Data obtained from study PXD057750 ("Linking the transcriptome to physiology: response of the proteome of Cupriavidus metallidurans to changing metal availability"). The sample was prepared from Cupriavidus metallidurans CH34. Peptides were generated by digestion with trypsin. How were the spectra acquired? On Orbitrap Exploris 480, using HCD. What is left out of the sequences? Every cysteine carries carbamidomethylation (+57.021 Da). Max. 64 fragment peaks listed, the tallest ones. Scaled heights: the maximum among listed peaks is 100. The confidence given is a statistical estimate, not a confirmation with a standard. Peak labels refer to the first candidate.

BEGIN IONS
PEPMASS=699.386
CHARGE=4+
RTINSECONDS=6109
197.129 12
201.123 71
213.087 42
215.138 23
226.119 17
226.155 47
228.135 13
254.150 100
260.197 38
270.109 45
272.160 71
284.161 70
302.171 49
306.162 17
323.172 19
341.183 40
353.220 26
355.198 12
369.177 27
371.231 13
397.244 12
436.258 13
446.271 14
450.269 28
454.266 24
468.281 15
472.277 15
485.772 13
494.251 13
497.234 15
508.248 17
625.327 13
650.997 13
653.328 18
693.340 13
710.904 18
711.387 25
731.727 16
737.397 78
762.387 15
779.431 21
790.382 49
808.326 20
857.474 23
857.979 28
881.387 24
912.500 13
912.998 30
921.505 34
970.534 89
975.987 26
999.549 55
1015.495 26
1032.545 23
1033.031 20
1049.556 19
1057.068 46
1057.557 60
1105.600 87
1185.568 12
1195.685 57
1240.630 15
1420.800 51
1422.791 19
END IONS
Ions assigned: y2 = 260.197 | y8 = 970.534 | y8++ = 485.772 | y10 = 1195.685 | y12 = 1420.800 | y12++ = 710.904 | y13++ = 779.431 | y15++ = 857.474 | y16++ = 921.505 | y18++ = 999.549 | y19++ = 1057.068 | y20++ = 1105.600 | y20+++ = 737.397 | b3 = 272.160 | b4 = 371.231 | b5 = 472.277 | b18++ = 912.998 | y16-H2O++ = 912.500 | b3-H2O = 254.150 | b4-H2O = 353.220 | b5-H2O = 454.266 | internal-TI-H2O = 197.129 | internal-VT = 201.123 | internal-PD = 213.087 | internal-TI = 215.138 | internal-PQ = 226.119 | internal-PK = 226.155 | internal-VQ = 228.135 | internal-PDG = 270.109 | internal-TVT-H2O = 284.161 | internal-TVT = 302.171 | internal-PQP = 323.172 | internal-PDGV = 369.177 | internal-PDGVQ = 497.234 | y15++ M+1 = 857.979
Proposed peptides:
#1 AVTVTIPDGVQGVHPQPKPGWQLEIK: 0.99
Molecular formula: C128H204N34O36
Monoisotopic mass: 2793.5177 Da
Bond coverage: 13 of 25
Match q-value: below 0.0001
Taxon: Cupriavidus metallidurans
Precursor neutral mass: 2793.515 Da
Residues whose order the peaks leave open: A1-T3, G9-V10, G12-V13, P15-Q16, P17-K18, P19-E24, I25-K26